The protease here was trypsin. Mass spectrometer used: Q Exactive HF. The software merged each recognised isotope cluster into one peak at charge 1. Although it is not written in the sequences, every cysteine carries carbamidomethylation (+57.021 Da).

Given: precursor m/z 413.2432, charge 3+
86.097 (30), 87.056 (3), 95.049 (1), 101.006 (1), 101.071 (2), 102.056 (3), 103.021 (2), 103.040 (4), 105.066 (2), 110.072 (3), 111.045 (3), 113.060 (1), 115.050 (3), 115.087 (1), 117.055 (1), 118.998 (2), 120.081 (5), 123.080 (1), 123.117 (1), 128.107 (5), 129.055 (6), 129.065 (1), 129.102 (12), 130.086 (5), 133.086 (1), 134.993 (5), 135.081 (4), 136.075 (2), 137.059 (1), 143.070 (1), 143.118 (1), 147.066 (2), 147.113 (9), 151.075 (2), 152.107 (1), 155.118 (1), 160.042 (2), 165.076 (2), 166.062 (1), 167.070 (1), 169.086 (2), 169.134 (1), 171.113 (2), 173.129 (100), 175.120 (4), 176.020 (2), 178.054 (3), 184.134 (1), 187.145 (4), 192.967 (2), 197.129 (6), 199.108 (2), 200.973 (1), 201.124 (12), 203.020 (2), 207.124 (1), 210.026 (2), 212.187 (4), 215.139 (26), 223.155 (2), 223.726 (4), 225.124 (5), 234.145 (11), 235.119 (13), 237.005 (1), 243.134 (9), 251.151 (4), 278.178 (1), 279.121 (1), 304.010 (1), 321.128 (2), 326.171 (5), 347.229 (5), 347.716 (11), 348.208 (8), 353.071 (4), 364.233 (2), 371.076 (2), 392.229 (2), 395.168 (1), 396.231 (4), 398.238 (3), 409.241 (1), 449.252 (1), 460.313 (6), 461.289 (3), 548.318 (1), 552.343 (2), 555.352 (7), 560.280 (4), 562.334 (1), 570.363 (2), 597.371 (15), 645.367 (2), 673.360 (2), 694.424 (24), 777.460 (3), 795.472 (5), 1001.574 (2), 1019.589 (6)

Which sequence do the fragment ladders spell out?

For precursor m/z 413.2432 and charge 3+: neutral mass 1236.708 Da.

y series, C-terminal residue first, counted from water plus a proton (19.018):
y1 147.113: +128.095 = K
y2 234.145: +87.032 = S
y3 347.229: +113.084 = L/I
y4 460.313: +113.084 = L/I
y5 597.371: +137.058 = H
y6 694.424: +97.053 = P
y7 795.472: +101.048 = T
Interval from the last y ion to the full peptide (MH+): 442.24 = a gap, not read here

Together the steps give [442.24 Da]TPHLLSK, with each open stretch written as its mass. L is written for L/I.

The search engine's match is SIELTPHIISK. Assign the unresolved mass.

SIEL accounts for the 442.24 gap (calc. 442.243).
The peptide's calculated mass is 1236.708 Da.

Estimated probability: 99%
Interpreted peaks: 173.129 -> a2; 86.097 -> imm L/I; 215.139 -> LT internal; 694.424 -> y6; 597.371 -> y5; 235.119 -> PH internal; 201.124 -> b2; 129.102 -> y1-H2O; 347.716 -> y6^2+; 234.145 -> y2; 147.113 -> y1; 243.134 -> IE internal; 1019.589 -> y9-H2O; 197.129 -> LT-H2O internal; 460.313 -> y4; 795.472 -> y7; 347.229 -> y3; 130.086 -> y1-NH3; 225.124 -> IE-H2O internal; 251.151 -> HI internal; 187.145 -> LT-CO internal; 102.056 -> imm E; 110.072 -> imm H; 461.289 -> PHII internal; 777.460 -> y7-H2O; 398.238 -> y7^2+; 171.113 -> TP-CO internal; 223.155 -> HI-CO internal; 199.108 -> TP internal; 364.233 -> HII internal; 449.252 -> LTPH internal; 548.318 -> PHIIS internal; 207.124 -> PH-CO internal